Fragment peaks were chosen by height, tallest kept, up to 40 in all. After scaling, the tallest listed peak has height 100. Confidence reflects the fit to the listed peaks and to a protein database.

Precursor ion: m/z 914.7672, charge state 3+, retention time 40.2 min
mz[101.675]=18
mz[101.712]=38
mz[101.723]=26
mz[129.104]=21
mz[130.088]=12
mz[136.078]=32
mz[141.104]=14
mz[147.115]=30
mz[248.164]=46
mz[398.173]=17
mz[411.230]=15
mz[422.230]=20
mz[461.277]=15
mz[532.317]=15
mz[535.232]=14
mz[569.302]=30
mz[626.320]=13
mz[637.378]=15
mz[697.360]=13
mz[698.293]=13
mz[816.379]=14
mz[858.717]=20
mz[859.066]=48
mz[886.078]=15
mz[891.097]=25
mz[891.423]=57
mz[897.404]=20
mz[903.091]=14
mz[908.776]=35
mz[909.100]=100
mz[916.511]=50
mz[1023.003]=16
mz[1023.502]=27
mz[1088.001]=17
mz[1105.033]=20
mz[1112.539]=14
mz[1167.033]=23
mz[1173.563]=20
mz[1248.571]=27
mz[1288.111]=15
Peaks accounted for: {"147.115": "y1 +K", "248.164": "y2 +T", "411.230": "y3 +Y", "569.302": "y5 +SA", "1112.539": "y10", "1023.003": "y19(2+)", "398.173": "b5", "535.232": "b6 +H", "698.293": "b7 +Y", "129.104": "y1-H2O", "130.088": "y1-NH3", "141.104": "a2", "136.078": "imm Y", "1023.502": "y19(2+)+i"}
Possible identities:
- APGGDHYSTMALSEGRPPAYDSAYTK, 0.90
Modifications: none; Calculated monoisotopic mass: 2741.2391 Da; Explained intensity: 30%; Cleavages seen: 8 of 25; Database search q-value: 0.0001; Measured neutral mass: 2741.280 Da

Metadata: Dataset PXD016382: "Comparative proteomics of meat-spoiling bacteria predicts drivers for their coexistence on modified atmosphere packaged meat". Recorded for this sample: material: bacterial cells; medium: meat simulation medium; time: exponential growth phase. Proteins were subjected to digestion with trypsin. These are HCD spectra acquired on Q Exactive HF-X.